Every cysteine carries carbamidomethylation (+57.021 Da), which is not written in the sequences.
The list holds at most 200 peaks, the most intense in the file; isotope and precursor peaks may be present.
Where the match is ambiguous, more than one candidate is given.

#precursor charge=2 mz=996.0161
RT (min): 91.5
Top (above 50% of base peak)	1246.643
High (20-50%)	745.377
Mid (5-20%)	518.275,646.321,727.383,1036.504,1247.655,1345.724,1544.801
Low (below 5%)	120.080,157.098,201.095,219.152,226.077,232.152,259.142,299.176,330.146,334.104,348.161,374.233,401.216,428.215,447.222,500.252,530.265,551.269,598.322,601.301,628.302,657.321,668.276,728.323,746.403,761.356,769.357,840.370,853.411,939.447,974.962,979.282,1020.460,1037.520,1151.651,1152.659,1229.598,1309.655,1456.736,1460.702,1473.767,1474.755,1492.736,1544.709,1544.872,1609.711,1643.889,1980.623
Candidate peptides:
1) EAFVAQVPLPVATGYTDGR 99%
Modifications: none
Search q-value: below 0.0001
Order not shown by the fragments: E1-F3, P8-L9, T13-R19
Peaks accounted for:
120.08,Imm-F
330.15,b3-H2O
348.16,b3
447.22,b4
500.25,b5-H2O
628.30,b6-H2O
646.32,b6
727.38,b7-H2O
745.38,b7
769.36,y7
840.37,y8
939.45,y9
1036.50,y10
1151.65,b11
1152.66,b11 iso1
1229.60,y12-NH3
1246.64,y12
1247.66,y12 iso1
1345.72,y13
1456.74,y14-NH3
1473.77,y14
1544.80,y15
1643.89,y16

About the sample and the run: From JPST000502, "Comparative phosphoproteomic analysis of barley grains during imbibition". Experimental condition: organism: Hordeum vulgare; strain: Golden Promise; material: embryo; extract: phosphopeptide enrichment (HAMMOC, titania). Digestion was done with trypsin. For these measurements the instrument was TripleTOF 5600.